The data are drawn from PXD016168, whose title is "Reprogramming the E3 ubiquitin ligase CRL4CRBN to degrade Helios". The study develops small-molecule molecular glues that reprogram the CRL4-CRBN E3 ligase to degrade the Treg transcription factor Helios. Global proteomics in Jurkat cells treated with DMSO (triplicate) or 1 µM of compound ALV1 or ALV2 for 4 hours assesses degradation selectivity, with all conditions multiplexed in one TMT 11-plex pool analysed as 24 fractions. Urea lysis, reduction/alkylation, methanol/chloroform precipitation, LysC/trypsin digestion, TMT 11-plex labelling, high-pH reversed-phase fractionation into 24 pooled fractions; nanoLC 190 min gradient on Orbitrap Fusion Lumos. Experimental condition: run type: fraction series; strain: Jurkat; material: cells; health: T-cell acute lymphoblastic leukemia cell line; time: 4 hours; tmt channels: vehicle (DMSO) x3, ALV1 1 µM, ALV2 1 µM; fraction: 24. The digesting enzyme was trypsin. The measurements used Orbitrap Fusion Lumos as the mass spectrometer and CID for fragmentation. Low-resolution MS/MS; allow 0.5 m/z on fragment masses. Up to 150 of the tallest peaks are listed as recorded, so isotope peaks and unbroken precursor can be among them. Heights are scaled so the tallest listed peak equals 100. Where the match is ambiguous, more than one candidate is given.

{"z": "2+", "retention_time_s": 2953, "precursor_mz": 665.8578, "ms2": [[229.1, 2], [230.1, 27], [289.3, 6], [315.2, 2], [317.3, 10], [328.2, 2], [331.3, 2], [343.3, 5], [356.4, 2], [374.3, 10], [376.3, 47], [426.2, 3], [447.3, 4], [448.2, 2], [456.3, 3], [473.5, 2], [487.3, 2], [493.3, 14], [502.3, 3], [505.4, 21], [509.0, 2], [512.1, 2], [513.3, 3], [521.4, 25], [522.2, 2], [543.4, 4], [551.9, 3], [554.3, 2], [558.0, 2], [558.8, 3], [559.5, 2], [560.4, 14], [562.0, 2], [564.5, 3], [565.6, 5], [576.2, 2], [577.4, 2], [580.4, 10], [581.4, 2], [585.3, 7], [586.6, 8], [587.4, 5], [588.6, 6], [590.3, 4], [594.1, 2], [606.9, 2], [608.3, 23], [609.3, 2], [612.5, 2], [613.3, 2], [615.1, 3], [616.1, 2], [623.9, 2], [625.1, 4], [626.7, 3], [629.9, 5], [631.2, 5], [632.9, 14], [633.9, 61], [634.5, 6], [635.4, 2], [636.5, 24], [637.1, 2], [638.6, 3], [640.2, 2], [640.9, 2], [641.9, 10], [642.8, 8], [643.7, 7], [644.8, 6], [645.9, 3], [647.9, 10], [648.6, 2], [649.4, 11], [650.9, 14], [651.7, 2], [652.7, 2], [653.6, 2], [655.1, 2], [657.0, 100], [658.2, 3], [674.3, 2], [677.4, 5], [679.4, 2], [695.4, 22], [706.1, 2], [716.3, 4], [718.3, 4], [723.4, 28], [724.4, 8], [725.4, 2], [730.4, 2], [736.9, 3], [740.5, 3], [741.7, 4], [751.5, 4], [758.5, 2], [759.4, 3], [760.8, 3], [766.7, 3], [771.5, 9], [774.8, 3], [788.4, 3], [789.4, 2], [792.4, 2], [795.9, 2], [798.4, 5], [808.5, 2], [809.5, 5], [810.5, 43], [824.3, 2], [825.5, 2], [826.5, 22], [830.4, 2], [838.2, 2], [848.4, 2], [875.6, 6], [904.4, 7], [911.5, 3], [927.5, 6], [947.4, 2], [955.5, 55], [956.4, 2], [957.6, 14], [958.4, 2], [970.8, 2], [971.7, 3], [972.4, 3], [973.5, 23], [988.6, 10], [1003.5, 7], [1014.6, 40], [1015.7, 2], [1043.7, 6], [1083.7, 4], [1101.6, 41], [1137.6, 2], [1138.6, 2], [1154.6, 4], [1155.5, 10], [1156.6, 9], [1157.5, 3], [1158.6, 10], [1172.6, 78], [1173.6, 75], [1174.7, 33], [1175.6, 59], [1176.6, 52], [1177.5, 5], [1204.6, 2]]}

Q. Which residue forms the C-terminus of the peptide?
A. K (lysine).

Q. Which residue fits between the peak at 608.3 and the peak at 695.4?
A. The match is serine (S): gap 87.1, residue mass 87.0.

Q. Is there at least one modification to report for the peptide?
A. Yes, this peptide has a TMT 6/10/11-plex tag on the N-terminus and a TMT 6/10/11-plex tag on K8.

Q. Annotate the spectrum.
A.
657.0: p-H2O^2
955.5: b7
376.3: y1
810.5: y5
1014.6: y7
723.4: y4
521.4: b3
636.5: y3
608.3: b4
695.4: b5
826.5: b6
505.4: y2
957.6: y6
493.3: a3
317.3: b1
374.3: b2
580.4: a4
724.4: y4+i
289.3: a1
677.4: b5-H2O
609.3: b4+i
1015.7: y7+i
956.4: b7+i
808.5: b6-H2O
522.2: b3+i
958.4: y6+i

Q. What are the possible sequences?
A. [TMT6plex]-SGFSSMEK[TMT6plex]
Est. probability: 99%